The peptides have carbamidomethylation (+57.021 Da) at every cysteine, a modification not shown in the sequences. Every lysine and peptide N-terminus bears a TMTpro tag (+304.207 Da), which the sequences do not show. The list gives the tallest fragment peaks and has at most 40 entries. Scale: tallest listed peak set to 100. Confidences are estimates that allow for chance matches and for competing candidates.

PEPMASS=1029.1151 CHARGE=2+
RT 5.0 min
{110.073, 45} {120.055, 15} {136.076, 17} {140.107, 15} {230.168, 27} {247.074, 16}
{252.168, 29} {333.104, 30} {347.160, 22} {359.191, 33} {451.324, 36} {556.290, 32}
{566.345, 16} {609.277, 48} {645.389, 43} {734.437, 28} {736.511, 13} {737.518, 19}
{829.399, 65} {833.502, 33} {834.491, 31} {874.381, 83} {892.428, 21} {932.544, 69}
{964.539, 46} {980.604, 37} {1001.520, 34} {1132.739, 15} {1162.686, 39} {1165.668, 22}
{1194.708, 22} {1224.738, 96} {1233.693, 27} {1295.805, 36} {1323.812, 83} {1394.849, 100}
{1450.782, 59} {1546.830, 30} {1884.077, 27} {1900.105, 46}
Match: KNEIMVAPDK - 99%
Molecular formula: C73[13C]21H160N16[15N]6O25S | Calculated mass: 2056.2172 Da | Precursor mass error: -0.8 ppm | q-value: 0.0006 | Order not fixed by the main ion series: N2-E3
What each peak is: y(1) at 451.32; y(2) at 566.35; y(3)-18 at 645.39; y(4) at 734.44; b(1) at 737.52; y(5) at 833.50; y(6) at 964.54; b(3) at 980.60; b(5) at 1224.74; a(6) at 1295.81; b(6) at 1323.81; b(7) at 1394.85

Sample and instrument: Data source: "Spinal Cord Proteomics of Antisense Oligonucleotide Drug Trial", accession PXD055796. The biological source of the sample is Homo sapiens. Conditions of this sample: run type: fraction series; material: spinal cord tissue; extract: high-pH reversed-phase peptide fraction; fraction: 05. The proteins had been digested by trypsin. Run on Orbitrap Astral, fragmented with HCD.